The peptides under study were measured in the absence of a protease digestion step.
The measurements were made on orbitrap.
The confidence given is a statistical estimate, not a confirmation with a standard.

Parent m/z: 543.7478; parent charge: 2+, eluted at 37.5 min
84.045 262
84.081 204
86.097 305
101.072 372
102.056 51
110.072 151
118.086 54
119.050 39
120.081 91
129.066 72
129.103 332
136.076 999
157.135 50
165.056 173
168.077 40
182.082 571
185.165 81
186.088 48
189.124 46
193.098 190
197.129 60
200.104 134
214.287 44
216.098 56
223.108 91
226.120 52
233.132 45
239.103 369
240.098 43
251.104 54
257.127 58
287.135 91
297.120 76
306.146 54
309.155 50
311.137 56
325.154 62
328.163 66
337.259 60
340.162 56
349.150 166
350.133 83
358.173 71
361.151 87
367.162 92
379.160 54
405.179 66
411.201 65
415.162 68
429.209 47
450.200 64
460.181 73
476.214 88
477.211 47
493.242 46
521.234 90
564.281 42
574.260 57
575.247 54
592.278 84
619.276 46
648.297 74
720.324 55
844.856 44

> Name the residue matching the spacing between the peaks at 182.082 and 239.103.
Gap 57.021: glycine (G), residue mass 57.021.

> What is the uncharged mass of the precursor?
1085.481 Da, which is the difference m/z − 1.00728 multiplied by 2.

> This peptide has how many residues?
Residue count: 10.

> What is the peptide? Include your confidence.
YSQAAAQQGY - 99%

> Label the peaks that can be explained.
  182.082 y1
  239.103 y2
  367.162 y3
  251.104 b2
  379.160 b3
  450.200 b4
  521.234 b5
  592.278 b6
  720.324 b7
  349.150 y3-H2O
  350.133 y3-NH3
  477.211 y4-H2O
  361.151 b3-H2O
  574.260 b6-H2O
  575.247 b6-NH3
  223.108 a2
  493.242 a5
  564.281 a6
  287.135 internal SQA
  328.163 internal AQQ
  358.173 internal SQAA
  84.045 immonium Q-NH3
  101.072 immonium Q
  136.076 immonium Y